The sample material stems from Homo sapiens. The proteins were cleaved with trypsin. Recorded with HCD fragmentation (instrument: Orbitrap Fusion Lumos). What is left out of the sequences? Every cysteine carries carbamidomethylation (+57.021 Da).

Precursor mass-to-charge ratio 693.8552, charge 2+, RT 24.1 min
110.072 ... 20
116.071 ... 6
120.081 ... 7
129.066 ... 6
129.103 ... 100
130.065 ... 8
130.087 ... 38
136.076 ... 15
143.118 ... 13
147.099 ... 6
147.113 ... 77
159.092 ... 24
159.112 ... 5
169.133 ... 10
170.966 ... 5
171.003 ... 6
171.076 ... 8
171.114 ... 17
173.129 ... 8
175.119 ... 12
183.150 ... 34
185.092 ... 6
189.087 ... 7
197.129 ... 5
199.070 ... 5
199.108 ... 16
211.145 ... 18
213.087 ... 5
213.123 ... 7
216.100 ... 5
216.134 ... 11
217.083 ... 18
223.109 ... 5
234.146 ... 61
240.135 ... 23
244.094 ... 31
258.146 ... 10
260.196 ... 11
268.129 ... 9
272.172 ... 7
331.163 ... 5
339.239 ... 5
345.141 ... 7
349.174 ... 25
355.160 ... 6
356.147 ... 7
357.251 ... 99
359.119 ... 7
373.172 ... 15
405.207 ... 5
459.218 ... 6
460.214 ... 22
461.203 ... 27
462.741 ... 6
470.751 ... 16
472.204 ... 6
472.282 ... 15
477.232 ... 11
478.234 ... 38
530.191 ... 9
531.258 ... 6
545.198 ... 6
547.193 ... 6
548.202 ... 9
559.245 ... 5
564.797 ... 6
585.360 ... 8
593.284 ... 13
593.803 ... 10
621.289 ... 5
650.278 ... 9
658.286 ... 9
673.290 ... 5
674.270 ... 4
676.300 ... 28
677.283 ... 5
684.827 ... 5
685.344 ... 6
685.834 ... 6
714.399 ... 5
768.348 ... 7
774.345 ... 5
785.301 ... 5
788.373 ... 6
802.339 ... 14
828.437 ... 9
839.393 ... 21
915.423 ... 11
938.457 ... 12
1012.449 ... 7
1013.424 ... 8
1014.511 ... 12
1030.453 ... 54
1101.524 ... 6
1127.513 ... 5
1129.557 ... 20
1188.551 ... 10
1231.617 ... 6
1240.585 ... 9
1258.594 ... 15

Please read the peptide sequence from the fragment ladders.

From precursor m/z 693.8552 and charge 2+, the neutral mass comes to 1385.696 Da.

y series from the C-terminal end, starting value H2O + H+ (19.018):
y1 147.113: +128.095 = K
y2 260.196: +113.083 = L/I
y3 357.251: +97.055 = P
y4 472.282: +115.031 = D
y5 585.360: +113.078 = L/I
y6 714.399: +129.039 = E
y7 828.437: +114.038 = N
y8 1014.511: +186.074 = W
y9 1129.557: +115.046 = D
y10 1258.594: +129.037 = E
MH+ - last y ion: 128.11 = K

b series, N-terminal residue first, counted from a proton (1.007):
b2 258.146: +257.139 = a gap that may be E + K, or R + T (this step gives no order)
b3 373.172: +115.026 = D
b4 559.245: +186.073 = W
b5 673.290: +114.045 = N
b6 802.339: +129.049 = E
b7 915.423: +113.084 = L/I
b8 1030.453: +115.030 = D
b9 1127.513: +97.060 = P
b10 1240.585: +113.072 = L/I
Difference between MH+ less water and the last b ion: 128.11 = K

KEDWNEIDPIK matches; calculated mass 1385.683 Da. These steps cannot tell L from I.

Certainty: firm
Interpreted peaks: 147.113: y1; 260.196: y2; 357.251: y3; 472.282: y4; 585.360: y5; 714.399: y6; 828.437: y7; 1014.511: y8; 1129.557: y9; 1258.594: y10; 258.146: b2; 373.172: b3; 559.245: b4; 673.290: b5; 802.339: b6; 915.423: b7; 1030.453: b8; 1127.513: b9; 1240.585: b10; 129.103: y1-H2O; 130.087: y1-NH3; 339.239: y3-H2O; 621.289: y10-NH3++; 240.135: b2-H2O; 355.160: b3-H2O; 356.147: b3-NH3; 785.301: b6-NH3; 1012.449: b8-H2O; 1013.424: b8-NH3; 531.258: a4; 774.345: a6; 685.344: precursor-NH3++; 472.204: internal NEID; 545.198: internal EDWN; 159.092: immonium W